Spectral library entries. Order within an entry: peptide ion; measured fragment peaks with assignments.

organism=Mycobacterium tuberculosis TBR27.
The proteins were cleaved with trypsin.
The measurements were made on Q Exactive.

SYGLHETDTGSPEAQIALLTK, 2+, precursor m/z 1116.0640
129.1024 25 y1-H2O
130.0863 15 y1-NH3
147.1130 27 y1
185.1283 11 int(IA)
199.1075 6 int(PE-CO)
200.1026 11 int(AQ)
215.1385 11 int(LT)
223.1075 24 a2
227.1029 36 int(PE)
230.1496 24 y2-H2O
239.1137 7 int(HE-CO)
248.1605 96 y2
249.0980 14 int(HE-H2O)
251.1024 18 b2
251.1500 11 int(LH)
267.1087 44 int(HE)
298.1402 39 int(PEA)
298.2119 17 int(IAL)
308.1234 53 b3
308.1706 11 int(GLH)
313.1860 16 int(AQI)
315.1666 17
343.2343 11 y3-H2O
351.2021 12
361.2446 80 y3
426.1979 69 int(PEAQ)
437.2127 12 int(GLHE)
474.3292 69 y4
483.1829 18 int(HETD)
530.2720 60 a5
539.2804 13 int(PEAQI)
540.2560 22 b5-H2O
545.3660 75 y5
558.2673 100 b5
610.3173 16 int(PEAQIA)
658.4493 28 y6
659.3113 28 a6
660.3057 10 a6 13C
669.2953 26 b6-H2O
678.7874 12 b13-H2O²⁺
687.3087 99 b6
687.7945 17 b13²⁺
714.3056 18 b14-H2O²⁺
714.8081 20 b14-H2O²⁺ 13C
723.3034 23
728.2849 12
731.8225 16
770.3401 13 b7-H2O
778.3379 27 b15-H2O²⁺
786.5081 13 y7
787.3430 58 b15²⁺
834.8737 18 b16-H2O²⁺
843.8842 34 b16²⁺
844.3837 42 b16²⁺ 13C
857.5399 20 y8
870.3923 21 b17-H2O²⁺
870.8975 27 b17-NH3²⁺
879.4070 35 b17²⁺
896.9588 14 y17-H2O²⁺
897.4545 23 y17-NH3²⁺
903.3841 64 b8
905.9615 58 y17²⁺
936.4443 12
982.4991 6 y19-NH3²⁺
986.4232 12 b9-H2O
987.4119 10 b9-H2O 13C
991.5157 17
1004.4330 32 b9
1043.4508 14 b10-H2O
1061.4578 21 b10
1083.6426 77 y10
1098.5497 11
1107.0597 29 prec-H2O²⁺
1107.5577 63 prec-NH3²⁺
1112.4515 10
1130.4717 51 b11-H2O
1148.4889 88 b11
1170.6924 21
1171.6584 6
1227.6937 33 y12
1328.7439 36 y13
1374.5834 21 b13
1375.5892 21 b13 13C
1443.7654 28 y14
1445.5739 22
1446.6292 22
1544.8186 61 y15
1546.8113 13
1573.6801 30 b15
1655.8380 10 y16-H2O
1673.8618 26 y16
1674.8630 40 y16 13C
1686.7504 17 b16
1687.7346 22 b16 13C
1757.8091 16 b17
1810.9130 6 y17
1811.9197 12 y17 13C
1870.8704 12 b18
1871.8689 25 b18 13C
1984.9652 13
Probability: 0.99

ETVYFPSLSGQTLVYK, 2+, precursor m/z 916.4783
120.0811 12 immonium F
129.1024 4 y1-H2O
136.0756 65 immonium Y
136.0851 3
147.1129 13 y1
167.0809 10 int(PS-H2O)
169.1332 3
173.1282 3 int(TV-CO)
175.1186 9
183.1488 4
185.0920 14 int(PS)
185.1658 3
195.0764 19
197.1283 3 int(TL-H2O)
201.1238 11 int(TV)
203.1022 4 a2
211.1434 3
213.0870 54 b2-H2O
215.1388 4 int(TL)
227.1015 3
231.0976 19 b2
235.1449 16 int(VY-CO)
249.1229 3
252.1091 13
263.1387 19 int(VY)
266.1494 10
273.1208 3 int(SGQ)
277.1178 11
277.1525 3
280.1661 8
283.1446 24 int(YF-CO)
294.1451 19
304.0965 3
310.1762 14 y2
311.1382 19 int(YF)
311.1742 4 y2 13C
312.1553 74 b3-H2O
314.2056 3 int(TLV)
315.1350 8
329.1505 5
330.1658 49 b3
333.1711 8
348.1534 7
351.1773 5
360.1549 15
364.1873 3 int(TVY)
365.1871 3
378.1667 10
385.2106 4 int(PSLS)
386.2083 3 int(LSGQ)
409.2437 4 y3
410.2063 4 int(VYF)
414.2026 9
432.2125 5
440.1851 3
447.2254 12
448.2191 4
465.2344 13 a4
469.2418 4
475.2184 12 b4-H2O
493.2319 10 b4
495.2224 5 int(YFPS)
523.2181 12
541.2261 5
570.2887 9 int(PSLSGQ)
596.2809 4
596.8340 11 y11²⁺
622.2858 8 b5-H2O
623.3765 5 y5
653.3270 12
670.8710 4
671.3450 4
732.3671 3
748.4006 4
756.4189 3
766.4125 10
767.3996 3
769.4261 3
784.4222 5
785.4372 10
786.4556 4
808.4482 5 y7
865.4761 4
866.4817 5
883.4825 17
895.4857 24 y8
1046.5591 9
1091.6017 11
1095.6104 10 y10
1096.6047 14 y10 13C
1175.6173 9 y11-NH3
1190.6438 4
1192.6544 100 y11
1197.6899 4
1339.7268 15 y12
1340.7262 20 y12 13C
1367.8209 4
1368.7985 9
1481.8864 9
1503.7810 4
Probability: 0.99

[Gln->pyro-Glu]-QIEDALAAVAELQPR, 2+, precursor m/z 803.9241
120.0811 16
129.1027 4
147.1124 3
155.0815 3
169.1341 4
175.1191 19 y1
181.7836 3
197.1286 17 a2
198.0880 4
199.0707 3
199.1067 5
201.1229 3
225.1230 14 b2
227.0659 3 int(ED-H2O)
227.1026 5
245.0764 21 int(ED)
255.1444 3 y2-NH3
268.1647 3
272.1716 40 y2
276.1342 3
294.9521 3
316.1138 12 int(EDA)
323.8669 3
354.1666 17 b3
400.2299 21 y3
451.1798 5 b4-H2O
469.1929 100 b4
486.3016 13
513.3121 26 y4
540.2307 95 b5
607.3038 4
642.3580 26 y5
653.3147 44 b6
713.3915 62 y6
724.3500 35 b7
795.3899 17 b8
809.3974 13
812.4646 53 y7
883.4976 62 y8
954.3631 6
954.5375 72 y9
1067.6271 27 y10
1068.6484 6 y10 13C
1084.5854 13
Probability: 0.99

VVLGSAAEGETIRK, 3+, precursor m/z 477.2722
120.0812 4
129.1024 6 y1-H2O
130.0864 2 y1-NH3
131.0816 4 int(SA-CO)
136.0755 4
143.0817 4 int(AA)
143.1182 3 int(LG-CO)
145.0609 3 int(GS)
147.1126 4 y1
153.0657 3
159.0761 6 int(SA)
169.1336 1
171.1130 11 int(LG)
171.1491 100 a2
173.0920 1 int(AE-CO)
175.1190 3
185.0914 1
185.1648 9 int(VL-CO)
187.0720 1 int(EG)
197.1286 3
198.0874 15 int(GSA-H2O)
199.1442 39 b2
201.0864 4 int(AE)
212.1033 4 int(SAA-H2O)
213.1232 1
213.1594 3 int(VL)
216.0980 8 int(GSA)
230.1129 4 int(SAA)
235.1427 2
240.1343 10 int(LGS-H2O)
246.1796 1
258.1448 10 int(LGS)
259.1407 4
269.1250 3
270.1837 1 int(VLG)
283.1767 5
284.1589 1
285.1938 3
287.1347 9 int(GSAA)
301.1864 2
303.2136 7 y2
311.1717 7
327.1297 1
329.1809 2 int(LGSA)
337.1866 1
352.2086 4 y6²⁺
354.2139 2
355.1982 3
372.2240 3
382.2079 3
389.2485 1
398.1668 3
400.2191 2
407.7216 7 y7-H2O²⁺
416.1761 2
416.2978 4 y3
416.7302 4 y7²⁺
431.2613 2
443.2455 1 y8-H2O²⁺
452.2479 10 y8²⁺
468.1777 1
487.7673 14 y9²⁺
496.2877 1
511.2517 3
517.3452 14 y4
522.2753 5 y10-H2O²⁺
531.2828 18 y10²⁺
541.7832 1
550.7875 6 y11-H2O²⁺
559.7939 25 y11²⁺
575.3142 9
598.8263 1
599.3141 3
607.3291 5 y12-H2O²⁺
607.8332 5 y12-H2O²⁺ 13C
611.3183 1
616.3358 25 y12²⁺
646.3909 5 y5
665.8698 2 y13²⁺
685.3989 1 y6-H2O
686.3785 3 y6-NH3
687.3751 3
703.4092 56 y6
705.4059 1
775.3936 5
814.4473 5 y7-H2O
815.4320 5 y7-NH3
832.4520 45 y7
885.4794 1 y8-H2O
903.4897 36 y8
974.5228 13 y9
990.4818 3
1061.5505 6 y10
1100.5507 1
1103.5940 1
1118.5790 14 y11
1120.5685 1
Probability: 0.99